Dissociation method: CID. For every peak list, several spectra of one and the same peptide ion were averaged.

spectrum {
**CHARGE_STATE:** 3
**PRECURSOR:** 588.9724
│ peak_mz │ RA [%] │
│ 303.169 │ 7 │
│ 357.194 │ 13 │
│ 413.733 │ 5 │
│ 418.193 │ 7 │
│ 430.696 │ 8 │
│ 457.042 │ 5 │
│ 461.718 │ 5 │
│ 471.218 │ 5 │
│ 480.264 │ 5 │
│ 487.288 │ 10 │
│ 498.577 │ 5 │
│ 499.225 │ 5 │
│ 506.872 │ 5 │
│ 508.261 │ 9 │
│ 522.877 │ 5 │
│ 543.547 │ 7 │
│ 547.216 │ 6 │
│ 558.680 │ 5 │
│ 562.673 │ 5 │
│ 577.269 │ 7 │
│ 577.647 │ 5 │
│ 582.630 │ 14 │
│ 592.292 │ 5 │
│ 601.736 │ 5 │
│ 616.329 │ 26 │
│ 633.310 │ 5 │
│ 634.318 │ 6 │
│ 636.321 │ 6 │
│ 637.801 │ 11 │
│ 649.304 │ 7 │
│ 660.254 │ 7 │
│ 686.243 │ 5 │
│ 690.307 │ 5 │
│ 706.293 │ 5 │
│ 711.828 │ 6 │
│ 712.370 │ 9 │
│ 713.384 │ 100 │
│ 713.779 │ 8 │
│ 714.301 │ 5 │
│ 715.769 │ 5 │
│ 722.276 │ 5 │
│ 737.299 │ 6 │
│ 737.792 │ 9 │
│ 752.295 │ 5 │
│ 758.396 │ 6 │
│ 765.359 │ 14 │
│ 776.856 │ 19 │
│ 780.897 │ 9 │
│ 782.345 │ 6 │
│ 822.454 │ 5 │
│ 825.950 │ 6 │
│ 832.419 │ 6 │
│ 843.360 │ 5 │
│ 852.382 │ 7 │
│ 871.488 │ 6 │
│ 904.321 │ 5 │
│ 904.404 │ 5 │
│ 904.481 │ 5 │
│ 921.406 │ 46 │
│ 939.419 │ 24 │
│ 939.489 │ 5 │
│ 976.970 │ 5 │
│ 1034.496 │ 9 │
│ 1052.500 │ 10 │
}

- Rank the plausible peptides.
  LAHWGAESSLPELAQR
Estimated confidence: secure, 99%

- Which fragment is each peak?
  713.384 (y6), 921.406 (b9-18), 616.329 (y5), 939.419 (b9), 765.359 (b7), 357.194 (y6^2+), 487.288 (y4), 1052.500 (b10), 1034.496 (b10-18), 508.261 (b4), 303.169 (y2), 852.382 (b8), 636.321 (b6), 413.733 (y7^2+), 480.264 (a4), 592.292 (y11-17^2+)